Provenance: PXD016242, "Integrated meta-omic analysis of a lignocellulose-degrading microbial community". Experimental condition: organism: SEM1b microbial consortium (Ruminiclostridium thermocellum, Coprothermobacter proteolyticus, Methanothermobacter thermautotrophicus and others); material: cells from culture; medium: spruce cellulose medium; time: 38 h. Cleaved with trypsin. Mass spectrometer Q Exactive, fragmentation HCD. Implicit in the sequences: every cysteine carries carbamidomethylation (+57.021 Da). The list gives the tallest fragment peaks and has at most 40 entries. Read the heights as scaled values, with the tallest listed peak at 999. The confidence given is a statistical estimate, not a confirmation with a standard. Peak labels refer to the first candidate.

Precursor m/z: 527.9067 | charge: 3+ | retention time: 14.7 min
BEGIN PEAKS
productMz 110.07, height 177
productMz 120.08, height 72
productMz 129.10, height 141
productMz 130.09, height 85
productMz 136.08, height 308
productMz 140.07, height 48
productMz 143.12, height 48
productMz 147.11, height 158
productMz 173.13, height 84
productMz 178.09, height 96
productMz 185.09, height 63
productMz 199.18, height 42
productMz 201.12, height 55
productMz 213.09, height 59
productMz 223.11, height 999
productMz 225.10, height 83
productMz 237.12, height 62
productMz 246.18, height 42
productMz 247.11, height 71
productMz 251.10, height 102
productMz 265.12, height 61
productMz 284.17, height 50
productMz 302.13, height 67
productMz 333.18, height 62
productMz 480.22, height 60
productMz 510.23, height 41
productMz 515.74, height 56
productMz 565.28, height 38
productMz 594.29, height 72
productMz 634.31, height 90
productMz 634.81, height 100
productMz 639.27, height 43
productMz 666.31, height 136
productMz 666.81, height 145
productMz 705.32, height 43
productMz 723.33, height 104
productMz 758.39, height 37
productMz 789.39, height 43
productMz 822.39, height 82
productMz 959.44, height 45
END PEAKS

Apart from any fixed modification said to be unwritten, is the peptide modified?
Yes, list oxidation on M11.

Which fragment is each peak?
147.11 y1 +K
284.17 y2 +H
959.44 y7
515.74 y8²⁺ +A
565.28 y9²⁺ +V
666.31 y11²⁺ +SD
251.10 b2 +SY
129.10 y1-H2O
130.09 y1-NH3
758.39 y6-CH4SO
634.31 y11-CH4SO²⁺
223.11 a2
302.13 int. SDV
110.07 imm. H
136.08 imm. Y
634.81 y11-CH4SO²⁺+i
666.81 y11²⁺+i

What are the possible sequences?
1. SYSDVAHEYVM[Oxidation]HK, very strong

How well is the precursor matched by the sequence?
Error +3.4 ppm vs. calculated m/z 527.9049.

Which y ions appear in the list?
y1, y2, y7, y8, y9 and y11.